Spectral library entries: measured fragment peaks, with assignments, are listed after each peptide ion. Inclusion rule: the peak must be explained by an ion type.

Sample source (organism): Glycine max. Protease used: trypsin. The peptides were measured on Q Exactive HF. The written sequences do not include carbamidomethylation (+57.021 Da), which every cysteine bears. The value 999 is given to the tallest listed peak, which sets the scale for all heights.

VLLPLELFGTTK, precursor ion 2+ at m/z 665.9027
  102.055|18 E immonium
  120.081|349 F immonium
  129.102|121 y1-H2O+
  130.086|48 y1-NH3+
  147.113|99 y1+
  183.149|349 int. LP-CO
  185.164|745 a2+
  199.180|82 int. LL-CO
  211.144|220 int. LP
  213.159|999 b2+
  215.139|34 int. LE-CO
  227.175|42 int. LL
  233.164|92 int. LF-CO
  243.133|52 int. LE
  248.160|63 y2+
  261.158|54 int. LF
  324.226|19 int. LLP
  326.244|29 b3+
  340.186|179 int. PLE
  349.208|32 y3+
  388.219|32 y4-H2O+
  406.229|127 y4+
  453.270|99 int. LPLE
  503.286|79 y9++
  553.296|160 y5+
  600.334|32 int. PLELF
  777.407|32 y7-H2O+
  795.424|205 y7+
  908.506|158 y8+
  987.543|35 y9-H2O+
  1005.560|371 y9+
  1118.645|60 y10+
Confidence: near certain

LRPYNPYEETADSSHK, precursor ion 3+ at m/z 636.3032
  136.075|147 Y immonium
  147.112|195 y1+
  175.118|134 b3-H2O++
  253.166|141 b2-NH3+
  266.161|52 y2-H2O+
  270.192|66 b2+
  284.172|151 y2+
  322.680|150 b5++
  353.193|39 y3-H2O+
  371.205|130 y3+
  375.168|62 int. PYN
  390.165|47 int. PYE
  458.238|192 y4+
  530.313|65 b4+
  573.264|74 y5+
  616.356|62 a5+
  627.328|47 b5-NH3+
  644.355|999 b5+
  745.350|148 y7+
  874.401|164 y8+
  904.473|59 b7+
  1003.429|231 y9+
Confidence: near certain

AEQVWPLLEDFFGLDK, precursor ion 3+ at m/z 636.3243
  159.091|353 W immonium
  173.091|256 a2+
  183.149|330 int. PL-CO
  201.087|546 b2+
  211.143|233 int. PL
  215.139|151 int. LE-CO
  243.132|158 int. LE
  262.139|240 y2+
  329.146|713 b3+
  428.215|328 b4+
  432.245|999 y4+
  579.315|629 y5+
  614.289|337 b5+
  726.388|283 y6+
  841.411|283 y7+
  970.455|738 y8+
Confidence: near certain